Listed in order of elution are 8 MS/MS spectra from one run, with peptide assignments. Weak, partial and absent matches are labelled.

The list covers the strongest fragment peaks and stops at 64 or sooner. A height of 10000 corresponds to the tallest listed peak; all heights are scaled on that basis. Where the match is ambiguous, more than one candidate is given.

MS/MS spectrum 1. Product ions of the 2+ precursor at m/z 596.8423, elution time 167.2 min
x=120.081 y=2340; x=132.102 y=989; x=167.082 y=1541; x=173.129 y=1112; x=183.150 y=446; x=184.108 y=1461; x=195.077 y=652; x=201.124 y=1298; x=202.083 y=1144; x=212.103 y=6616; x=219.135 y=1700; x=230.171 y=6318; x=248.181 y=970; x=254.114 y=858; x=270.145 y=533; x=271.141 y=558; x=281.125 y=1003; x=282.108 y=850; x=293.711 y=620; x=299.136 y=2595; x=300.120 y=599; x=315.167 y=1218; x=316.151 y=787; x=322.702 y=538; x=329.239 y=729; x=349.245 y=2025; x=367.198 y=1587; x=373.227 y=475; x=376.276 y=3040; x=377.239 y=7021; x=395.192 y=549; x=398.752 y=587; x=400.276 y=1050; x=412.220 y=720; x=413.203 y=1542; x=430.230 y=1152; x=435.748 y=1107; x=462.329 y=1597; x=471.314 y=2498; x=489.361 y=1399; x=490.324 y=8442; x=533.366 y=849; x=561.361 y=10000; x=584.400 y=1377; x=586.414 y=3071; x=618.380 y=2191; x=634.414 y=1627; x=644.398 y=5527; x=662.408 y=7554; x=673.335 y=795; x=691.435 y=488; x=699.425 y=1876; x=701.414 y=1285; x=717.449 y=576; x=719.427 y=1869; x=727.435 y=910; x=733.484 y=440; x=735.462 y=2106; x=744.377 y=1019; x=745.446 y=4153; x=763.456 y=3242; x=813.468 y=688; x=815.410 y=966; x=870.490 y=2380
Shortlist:
#1 (tmt)-FLATTPNSL: almost certain, 99%
Labelled peaks:
imm(F)	120.081
y1	132.102
int PN-CO	184.108
y2-H2O	201.124
int NS	202.083
int PN	212.103
y2	219.135
whole tag	230.171
int PNS-H2O	281.125
int PNS	299.136
y3-H2O	315.167
y3-NH3	316.151
a1	349.245
b1	377.239
y4-H2O	412.220
y4-NH3	413.203
y4	430.230
a2	462.329
b2	490.324
a3	533.366
b3	561.361
a4	634.414
b4-H2O	644.398
b4	662.408
a5	735.462
b5-H2O	745.446
b5	763.456

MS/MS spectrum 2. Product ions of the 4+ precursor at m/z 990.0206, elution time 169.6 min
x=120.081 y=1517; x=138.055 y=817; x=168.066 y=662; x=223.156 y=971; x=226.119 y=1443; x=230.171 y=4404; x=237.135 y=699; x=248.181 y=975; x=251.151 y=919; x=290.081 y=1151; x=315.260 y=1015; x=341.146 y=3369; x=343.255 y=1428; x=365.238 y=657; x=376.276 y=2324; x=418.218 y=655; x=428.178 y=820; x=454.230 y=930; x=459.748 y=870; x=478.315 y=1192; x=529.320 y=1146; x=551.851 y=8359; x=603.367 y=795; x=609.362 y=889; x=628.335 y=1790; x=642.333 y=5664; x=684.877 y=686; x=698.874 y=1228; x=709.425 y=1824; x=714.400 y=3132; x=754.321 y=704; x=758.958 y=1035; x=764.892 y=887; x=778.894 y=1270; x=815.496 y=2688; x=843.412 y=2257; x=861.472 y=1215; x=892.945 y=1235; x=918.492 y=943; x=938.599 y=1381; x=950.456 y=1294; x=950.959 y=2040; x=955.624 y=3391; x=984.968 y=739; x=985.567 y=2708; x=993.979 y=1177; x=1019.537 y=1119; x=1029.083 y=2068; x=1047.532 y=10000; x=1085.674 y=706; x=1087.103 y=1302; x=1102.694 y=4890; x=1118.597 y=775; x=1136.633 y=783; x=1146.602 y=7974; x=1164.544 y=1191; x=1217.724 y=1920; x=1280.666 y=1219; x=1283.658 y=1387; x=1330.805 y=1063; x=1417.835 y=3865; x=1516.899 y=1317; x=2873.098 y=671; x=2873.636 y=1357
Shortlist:
#1 (tmt)-LGEGQFGEVHLC(cam)EVDSPQDLVSLDFPLNVRK(tmt) as its M+1 isotope: almost certain, 99%
Labelled peaks:
imm(F)	120.081
int HL-CO	223.156
int PQ	226.119
whole tag	230.171
int VH	237.135
int HL	251.151
int C(cam)E	290.081
a1	315.260
int PQD	341.146
b1	343.255
y1	376.276
int DSPQ	428.178
int PQDL	454.230
y6++	478.315
b3	529.320
y7++	551.851
y8++	609.362
b10++	642.333
b11++	698.874
y10++	709.425
b5	714.400
y11++	758.958
b12++	778.894
y12++	815.496
b13++	843.412
b6	861.472
b14++	892.945
b7	918.492
y6-NH3	938.599
b15++	950.456
b15++ M+1	950.959
y6	955.624
b16-H2O++	984.968
y15++	985.567
b16++	993.979
a8	1019.537
y16++	1029.083
b8	1047.532
y7-NH3	1085.674
y7	1102.694
b9	1146.602
y8	1217.724
y20++	1280.666
b10	1283.658
y9	1330.805
y10	1417.835
y11	1516.899

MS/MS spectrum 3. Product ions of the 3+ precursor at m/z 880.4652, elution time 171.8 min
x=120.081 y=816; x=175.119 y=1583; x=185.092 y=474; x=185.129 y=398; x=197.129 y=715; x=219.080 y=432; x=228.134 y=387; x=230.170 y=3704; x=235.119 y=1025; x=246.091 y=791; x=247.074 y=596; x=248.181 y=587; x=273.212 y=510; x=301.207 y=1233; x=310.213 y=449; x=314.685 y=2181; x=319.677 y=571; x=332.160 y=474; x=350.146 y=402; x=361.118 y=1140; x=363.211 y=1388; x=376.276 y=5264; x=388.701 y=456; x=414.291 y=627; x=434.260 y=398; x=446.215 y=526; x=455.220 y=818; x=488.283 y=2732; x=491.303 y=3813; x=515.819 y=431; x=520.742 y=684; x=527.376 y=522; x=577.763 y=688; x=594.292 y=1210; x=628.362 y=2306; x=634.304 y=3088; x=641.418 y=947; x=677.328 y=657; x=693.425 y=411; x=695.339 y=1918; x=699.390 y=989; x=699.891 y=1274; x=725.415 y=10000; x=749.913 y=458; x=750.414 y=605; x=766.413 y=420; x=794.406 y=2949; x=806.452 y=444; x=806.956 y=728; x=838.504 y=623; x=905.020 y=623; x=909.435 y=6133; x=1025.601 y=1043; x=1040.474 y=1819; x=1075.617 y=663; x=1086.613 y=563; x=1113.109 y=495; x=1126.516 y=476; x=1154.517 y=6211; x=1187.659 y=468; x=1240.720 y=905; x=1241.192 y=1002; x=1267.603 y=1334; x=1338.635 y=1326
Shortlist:
#1 (tmt)-FGC(cam)TVDMNIALTTFIPHDK(tmt) as its M+1 isotope: almost certain, 99%
Labelled peaks:
imm(F)	120.081
int IA	185.129
int DM-CO	219.080
int NI	228.134
whole tag	230.170
int PH	235.119
int MN	246.091
int DM	247.074
y3++	314.685
int PHD	350.146
int DMN	361.118
y4++	363.211
y1	376.276
b2	434.260
y2	491.303
b3	594.292
y3	628.362
b4-H2O	677.328
b4	695.339
y4	725.415
a5	766.413
b5	794.406
y5	838.504
b6	909.435
b7	1040.474
y7	1086.613
a8	1126.516
b8	1154.517
y8	1187.659
b9	1267.603
b10	1338.635

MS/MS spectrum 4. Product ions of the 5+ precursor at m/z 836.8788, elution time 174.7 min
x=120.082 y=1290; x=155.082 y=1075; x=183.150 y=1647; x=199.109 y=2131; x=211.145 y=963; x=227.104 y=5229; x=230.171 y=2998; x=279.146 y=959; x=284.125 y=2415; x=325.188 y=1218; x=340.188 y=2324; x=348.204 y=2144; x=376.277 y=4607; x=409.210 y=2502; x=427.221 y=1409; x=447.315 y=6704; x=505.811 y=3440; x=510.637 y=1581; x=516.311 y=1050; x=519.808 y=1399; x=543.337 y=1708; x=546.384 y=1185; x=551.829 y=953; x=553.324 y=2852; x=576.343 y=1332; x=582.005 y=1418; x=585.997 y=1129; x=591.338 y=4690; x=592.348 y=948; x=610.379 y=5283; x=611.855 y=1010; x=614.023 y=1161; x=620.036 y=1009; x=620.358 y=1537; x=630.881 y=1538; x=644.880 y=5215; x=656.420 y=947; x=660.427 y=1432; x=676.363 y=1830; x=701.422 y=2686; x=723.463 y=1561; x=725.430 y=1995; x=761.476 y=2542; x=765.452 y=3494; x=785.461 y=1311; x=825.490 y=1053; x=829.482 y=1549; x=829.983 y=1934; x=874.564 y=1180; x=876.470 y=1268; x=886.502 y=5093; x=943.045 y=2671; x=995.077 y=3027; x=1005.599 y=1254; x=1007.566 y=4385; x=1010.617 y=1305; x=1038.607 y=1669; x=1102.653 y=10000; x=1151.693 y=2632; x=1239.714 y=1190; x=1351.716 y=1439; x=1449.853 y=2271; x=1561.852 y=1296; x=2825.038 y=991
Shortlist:
#1 (tmt)-IAELEM(ox)GLLHLQQNIEIPEISLPIHPMITNVAK(tmt) as its M+1 isotope: more likely than not, 80%
Labelled peaks:
whole tag	230.171
int EIP	340.188
int PIH	348.204
y1	376.277
int PEIS	427.221
y2	447.315
b3	543.337
y3	546.384
y8++	551.829
y9++	620.358
b4	656.420
y4	660.427
y17+++	701.422
y11++	725.430
y5	761.476
b5	785.461
y13++	825.490
y6	874.564
y16++	995.077
y7	1005.599
b8-CH4SO	1038.607
y8	1102.653
b9-CH4SO	1151.693
y9	1239.714
y11	1449.853

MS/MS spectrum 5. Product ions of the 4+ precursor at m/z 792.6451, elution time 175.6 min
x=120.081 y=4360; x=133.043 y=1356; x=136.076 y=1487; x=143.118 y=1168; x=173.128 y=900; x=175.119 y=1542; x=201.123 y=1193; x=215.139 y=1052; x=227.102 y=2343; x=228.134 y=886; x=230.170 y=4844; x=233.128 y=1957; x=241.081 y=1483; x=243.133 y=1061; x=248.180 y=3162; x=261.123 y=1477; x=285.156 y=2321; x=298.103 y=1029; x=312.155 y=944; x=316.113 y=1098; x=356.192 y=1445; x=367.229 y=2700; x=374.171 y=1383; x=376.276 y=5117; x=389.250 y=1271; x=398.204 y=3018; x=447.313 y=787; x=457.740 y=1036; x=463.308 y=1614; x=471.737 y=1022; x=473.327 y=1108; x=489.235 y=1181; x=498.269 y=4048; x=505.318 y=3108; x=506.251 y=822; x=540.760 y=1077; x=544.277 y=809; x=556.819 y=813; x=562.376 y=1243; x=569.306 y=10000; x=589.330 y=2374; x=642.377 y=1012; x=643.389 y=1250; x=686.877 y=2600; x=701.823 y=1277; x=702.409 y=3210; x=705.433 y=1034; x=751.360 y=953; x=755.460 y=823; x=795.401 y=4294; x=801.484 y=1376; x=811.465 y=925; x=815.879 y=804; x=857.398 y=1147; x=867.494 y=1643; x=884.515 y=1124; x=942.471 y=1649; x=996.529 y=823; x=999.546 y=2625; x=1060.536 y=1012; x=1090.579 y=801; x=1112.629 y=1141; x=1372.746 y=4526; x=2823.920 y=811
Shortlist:
#1 (tmt)-HMAPEFC(cam)SLEEGLPYLDM(ox)VIAETLR as its M+1 isotope: more likely than not, 80%
#2 (tmt)-HMAPEFC(cam)SLEEGLP(ox)YLDMVIAETLR as its M+1 isotope: less likely, 5%
Labelled peaks under the best match:
imm(F)	120.081
imm(C(cam))	133.043
imm(Y)	136.076
y1	175.119
whole tag	230.170
b3++	285.156
int EEG-H2O	298.103
int EEG	316.113
b1	367.229
int PEF	374.171
y3	389.250
b5++	398.204
b6++	471.737
int PYLD	489.235
b2	498.269
b3	569.306
y5	589.330
y6	702.409
b5	795.401
y7	801.484
y8-CH4SO	884.515
b6	942.471
y9-CH4SO	999.546
y10-CH4SO	1112.629
y12-CH4SO	1372.746

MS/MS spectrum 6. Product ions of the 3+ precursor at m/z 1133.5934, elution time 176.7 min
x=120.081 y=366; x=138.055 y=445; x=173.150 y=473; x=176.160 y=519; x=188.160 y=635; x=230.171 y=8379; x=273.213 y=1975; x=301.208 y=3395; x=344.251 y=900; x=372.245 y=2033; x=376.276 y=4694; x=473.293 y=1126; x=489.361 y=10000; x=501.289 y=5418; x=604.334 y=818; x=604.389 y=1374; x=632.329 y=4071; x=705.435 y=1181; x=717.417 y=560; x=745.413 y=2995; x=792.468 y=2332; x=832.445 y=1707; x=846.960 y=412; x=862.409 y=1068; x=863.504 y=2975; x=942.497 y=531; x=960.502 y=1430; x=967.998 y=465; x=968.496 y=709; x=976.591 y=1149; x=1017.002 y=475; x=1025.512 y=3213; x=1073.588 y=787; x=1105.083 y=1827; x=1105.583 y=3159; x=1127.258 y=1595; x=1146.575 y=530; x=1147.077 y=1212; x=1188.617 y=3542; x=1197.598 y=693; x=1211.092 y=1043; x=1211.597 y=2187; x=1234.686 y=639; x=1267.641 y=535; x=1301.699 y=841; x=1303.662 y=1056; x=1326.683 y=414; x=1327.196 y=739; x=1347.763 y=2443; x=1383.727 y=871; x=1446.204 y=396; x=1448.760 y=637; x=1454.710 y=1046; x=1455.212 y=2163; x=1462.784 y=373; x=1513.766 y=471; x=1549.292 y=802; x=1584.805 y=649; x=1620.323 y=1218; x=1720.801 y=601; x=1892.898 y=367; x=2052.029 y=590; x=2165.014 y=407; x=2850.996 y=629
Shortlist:
#1 (tmt)-AAEMLSQLDLFSRNEDLEEIASTDLK(tmt) as its M+2 isotope: almost certain, 99%
Labelled peaks:
imm(F)	120.081
whole tag	230.171
a1	273.213
b1	301.208
a2	344.251
b2	372.245
y1	376.276
a3	473.293
y2	489.361
b3	501.289
a4	604.334
y3	604.389
b4	632.329
y4	705.435
a5	717.417
b5	745.413
y5	792.468
b6	832.445
y6	863.504
b7-H2O	942.497
b7	960.502
b15++	967.998
b15++ M+1	968.496
y7	976.591
b16-NH3++	1017.002
b16++	1025.512
b8	1073.588
y17++	1105.083
y17++ M+1	1105.583
prec-NH3+++	1127.258
b18++	1146.575
b18++ M+1	1147.077
b9	1188.617
b19++	1211.092
b19++ M+1	1211.597
y9	1234.686
b20++	1267.641
b10	1301.699
y21++	1326.683
y10	1347.763
b24-NH3++	1446.204
b11	1448.760
b24++	1454.710
b24++ M+1	1455.212
y11	1462.784

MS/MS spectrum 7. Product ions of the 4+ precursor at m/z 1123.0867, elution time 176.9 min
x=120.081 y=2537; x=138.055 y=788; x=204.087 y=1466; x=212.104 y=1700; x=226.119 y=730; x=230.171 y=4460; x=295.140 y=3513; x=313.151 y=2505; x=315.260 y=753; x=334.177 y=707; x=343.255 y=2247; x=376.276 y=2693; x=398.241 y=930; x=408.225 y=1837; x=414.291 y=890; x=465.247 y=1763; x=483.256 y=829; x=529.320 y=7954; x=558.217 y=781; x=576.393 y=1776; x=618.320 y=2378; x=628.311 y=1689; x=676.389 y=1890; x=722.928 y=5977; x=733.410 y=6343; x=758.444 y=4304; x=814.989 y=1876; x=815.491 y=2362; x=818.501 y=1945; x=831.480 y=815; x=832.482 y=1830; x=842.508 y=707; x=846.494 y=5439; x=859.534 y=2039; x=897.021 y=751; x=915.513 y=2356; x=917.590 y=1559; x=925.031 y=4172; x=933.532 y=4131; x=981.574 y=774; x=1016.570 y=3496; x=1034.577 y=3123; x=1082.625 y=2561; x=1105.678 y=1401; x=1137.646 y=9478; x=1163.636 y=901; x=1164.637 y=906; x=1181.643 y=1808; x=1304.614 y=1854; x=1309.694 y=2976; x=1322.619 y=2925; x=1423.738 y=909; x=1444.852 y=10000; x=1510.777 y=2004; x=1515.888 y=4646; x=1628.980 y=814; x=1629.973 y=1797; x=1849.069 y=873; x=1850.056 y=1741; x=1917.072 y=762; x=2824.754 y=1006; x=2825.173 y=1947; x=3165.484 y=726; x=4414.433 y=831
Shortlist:
#1 (tmt)-LADFGLSTFQGGSQSGTGSGEPGGTLGYLAPELFVNVNRK(tmt) as its M+2 isotope: almost certain, 98%
Labelled peaks:
imm(F)	120.081
int PGG	212.104
whole tag	230.171
int PGGT	313.151
a1	315.260
int LGY	334.177
b1	343.255
y1	376.276
b2	414.291
int PGGTLG	483.256
b3	529.320
b4	676.389
y10++	722.928
b5	733.410
y11++	758.444
y12++	814.989
y12++ M+1	815.491
a6	818.501
y5-NH3	842.508
b6	846.494
y5	859.534
b7-H2O	915.513
y14++	925.031
b7	933.532
y15++	981.574
b8-H2O	1016.570
b8	1034.577
y7	1105.678
y19++	1137.646
b9-H2O	1163.636
b9-H2O M+1	1164.637
b9	1181.643
b10	1309.694
b12	1423.738
y10	1444.852
b13	1510.777
y11	1515.888
y12	1628.980
y12 M+1	1629.973
y14	1849.069

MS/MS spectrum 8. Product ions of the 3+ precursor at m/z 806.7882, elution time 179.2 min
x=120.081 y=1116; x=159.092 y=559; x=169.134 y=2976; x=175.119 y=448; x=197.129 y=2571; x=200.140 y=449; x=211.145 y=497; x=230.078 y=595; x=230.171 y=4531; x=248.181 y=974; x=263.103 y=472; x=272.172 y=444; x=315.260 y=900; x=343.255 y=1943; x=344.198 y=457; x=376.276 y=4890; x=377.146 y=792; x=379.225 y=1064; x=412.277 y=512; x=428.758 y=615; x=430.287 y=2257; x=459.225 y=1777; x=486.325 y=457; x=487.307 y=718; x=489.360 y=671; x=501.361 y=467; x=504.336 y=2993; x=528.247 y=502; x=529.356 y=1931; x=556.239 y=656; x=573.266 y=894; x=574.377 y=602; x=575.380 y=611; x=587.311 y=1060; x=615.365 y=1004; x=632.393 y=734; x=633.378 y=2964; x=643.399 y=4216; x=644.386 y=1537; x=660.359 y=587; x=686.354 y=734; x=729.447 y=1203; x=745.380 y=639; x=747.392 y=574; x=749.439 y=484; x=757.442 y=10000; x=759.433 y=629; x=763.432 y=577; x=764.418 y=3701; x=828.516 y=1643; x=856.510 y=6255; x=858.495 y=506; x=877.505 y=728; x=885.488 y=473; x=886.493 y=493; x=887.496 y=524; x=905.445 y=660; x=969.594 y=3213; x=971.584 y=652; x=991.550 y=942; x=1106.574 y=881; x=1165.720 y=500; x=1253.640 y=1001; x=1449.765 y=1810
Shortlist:
#1 (tmt)-ISVNNVLPVFDNLMQ(deam)QK(tmt): almost certain, 98%
Labelled peaks:
imm(F)	120.081
int PV-CO	169.134
int PV	197.129
int LP	211.145
int DN	230.078
whole tag	230.171
int FD	263.103
a1	315.260
b1	343.255
int PVF	344.198
y1	376.276
int FDN	377.146
b2-H2O	412.277
b2	430.287
int PVFD	459.225
y2-H2O	486.325
y2-NH3	487.307
a3	501.361
y2	504.336
b3	529.356
int PVFDN	573.266
y3-H2O	615.365
y3	633.378
b4	643.399
int PVFDNL	686.354
a5	729.447
y4-NH3	747.392
b5	757.442
y4	764.418
a6	828.516
b6	856.510
y5	877.505
b7	969.594
y6	991.550
y7	1106.574
b9	1165.720
y8	1253.640
y10	1449.765

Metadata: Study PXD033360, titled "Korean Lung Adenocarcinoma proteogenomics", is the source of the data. Taxon: Homo sapiens. The enzyme used for digestion was trypsin. Acquired on Q Exactive with HCD.